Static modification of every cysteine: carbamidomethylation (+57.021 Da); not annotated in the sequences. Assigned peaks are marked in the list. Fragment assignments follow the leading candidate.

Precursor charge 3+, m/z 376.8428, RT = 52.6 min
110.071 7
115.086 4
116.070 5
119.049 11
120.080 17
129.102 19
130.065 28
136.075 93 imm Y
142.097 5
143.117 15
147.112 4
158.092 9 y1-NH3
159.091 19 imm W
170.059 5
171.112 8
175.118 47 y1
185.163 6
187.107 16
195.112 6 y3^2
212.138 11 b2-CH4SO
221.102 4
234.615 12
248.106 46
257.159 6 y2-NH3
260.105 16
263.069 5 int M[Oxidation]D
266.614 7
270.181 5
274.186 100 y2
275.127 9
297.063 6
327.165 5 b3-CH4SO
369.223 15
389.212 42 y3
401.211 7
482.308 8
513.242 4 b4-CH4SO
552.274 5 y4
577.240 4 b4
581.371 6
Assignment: KM[Oxidation]DWYDVR
ID confidence: confident, 98%
Mods: oxidation on M2
Chemical formula: C50H73N13O15S
Calculated mass: 1127.5070 Da
Bond coverage: 4 of 7
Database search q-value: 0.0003
Observed mass: 1127.507 Da
Order taken from the database: K1-W4

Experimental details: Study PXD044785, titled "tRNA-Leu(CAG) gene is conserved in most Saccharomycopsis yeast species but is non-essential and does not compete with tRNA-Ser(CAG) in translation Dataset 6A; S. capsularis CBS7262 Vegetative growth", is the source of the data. Species of origin: Saccharomycopsis capsularis. Conditions of this sample: strain: CBS7262; material: cells; time: vegetative growth, 3 days; medium: YPD agar. Proteins were cut into peptides with trypsin. Recorded with HCD fragmentation (instrument: Q Exactive).